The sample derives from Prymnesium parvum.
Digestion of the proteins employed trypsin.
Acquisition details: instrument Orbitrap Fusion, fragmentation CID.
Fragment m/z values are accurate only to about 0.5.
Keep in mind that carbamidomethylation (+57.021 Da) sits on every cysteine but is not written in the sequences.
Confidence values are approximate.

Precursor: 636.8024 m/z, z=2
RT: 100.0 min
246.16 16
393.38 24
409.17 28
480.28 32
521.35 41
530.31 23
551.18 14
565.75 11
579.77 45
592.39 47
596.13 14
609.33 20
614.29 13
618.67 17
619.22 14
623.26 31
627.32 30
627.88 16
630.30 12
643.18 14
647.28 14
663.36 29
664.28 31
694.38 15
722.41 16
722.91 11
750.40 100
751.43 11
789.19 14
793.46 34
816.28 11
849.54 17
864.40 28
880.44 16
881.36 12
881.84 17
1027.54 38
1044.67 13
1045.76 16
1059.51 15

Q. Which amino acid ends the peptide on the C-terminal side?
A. That is arginine (R).

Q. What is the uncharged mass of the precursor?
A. Multiplying (m/z − 1.00728) by 2 gives a neutral mass of 1271.590 Da.

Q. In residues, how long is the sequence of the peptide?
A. Its length is 11 residues.

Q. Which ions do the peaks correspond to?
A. 579.77: y10 2+, 1027.54: y9, 793.46: y7, 480.28: y4, 664.28: b6, 627.32: parent-H2O 2+, 409.17: b3, 864.40: y8, 393.38: y3, 609.33: y5, 722.41: y6, 880.44: b8, 246.16: b2 or y2, 551.18: b5, 647.28: b6-NH3

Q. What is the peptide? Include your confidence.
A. NMYAALESFAR
Reliability: 99%